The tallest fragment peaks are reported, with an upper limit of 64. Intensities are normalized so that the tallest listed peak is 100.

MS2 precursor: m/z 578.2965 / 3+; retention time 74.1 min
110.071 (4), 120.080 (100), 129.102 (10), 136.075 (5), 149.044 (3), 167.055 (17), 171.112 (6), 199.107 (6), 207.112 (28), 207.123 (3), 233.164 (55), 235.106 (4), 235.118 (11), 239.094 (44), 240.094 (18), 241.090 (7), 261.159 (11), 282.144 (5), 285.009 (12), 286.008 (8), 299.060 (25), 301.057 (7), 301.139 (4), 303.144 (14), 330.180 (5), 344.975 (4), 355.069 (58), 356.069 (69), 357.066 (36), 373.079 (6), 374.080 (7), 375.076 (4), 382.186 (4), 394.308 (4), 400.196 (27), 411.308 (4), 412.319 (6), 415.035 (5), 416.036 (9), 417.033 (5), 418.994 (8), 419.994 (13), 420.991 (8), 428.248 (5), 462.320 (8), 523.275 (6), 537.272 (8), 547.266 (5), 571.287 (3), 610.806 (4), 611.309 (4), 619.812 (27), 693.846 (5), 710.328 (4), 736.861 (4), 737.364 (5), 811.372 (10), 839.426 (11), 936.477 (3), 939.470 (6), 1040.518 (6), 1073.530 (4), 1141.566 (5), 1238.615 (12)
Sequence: FLSFPTTKTYFPHF 0.99
Mods: none; Calculated monoisotopic mass: 1731.8661 Da; Precursor mass error: +0.9 ppm; Matched intensity: 39%; Backbone bonds with an ion: 10 of 13; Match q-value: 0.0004; Order not fixed by the main ion series: F1-L2, S3-F4, H13-F14
Matched peaks: 120.080 is imm(F), 233.164 is a2, 619.812 is y10++, 400.196 is y3, 303.144 is y2, 1238.615 is y10, 261.159 is b2, 811.372 is y6, 939.470 is y7, 1040.518 is y8, 330.180 is b3-H2O, 1141.566 is y9, 136.075 is imm(Y), 428.248 is int PTTK, 737.364 is y12++ M+1, 547.266 is y4, 611.309 is y10-H2O++ M+1, 610.806 is y10-H2O++, 110.071 is imm(H), 710.328 is y5, 736.861 is y12++, 382.186 is y3-H2O, 571.287 is y9++

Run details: The sample originates from Homo sapiens. Experimental condition: material: tumor tissue; clinical group: clear cell renal cell carcinoma; extract: HLA class II peptides (Tü39 and L243 immunoprecipitation). No enzymatic digestion preceded the measurement of these peptides. Instrument used: LTQ Orbitrap. Fragmentation used: HCD.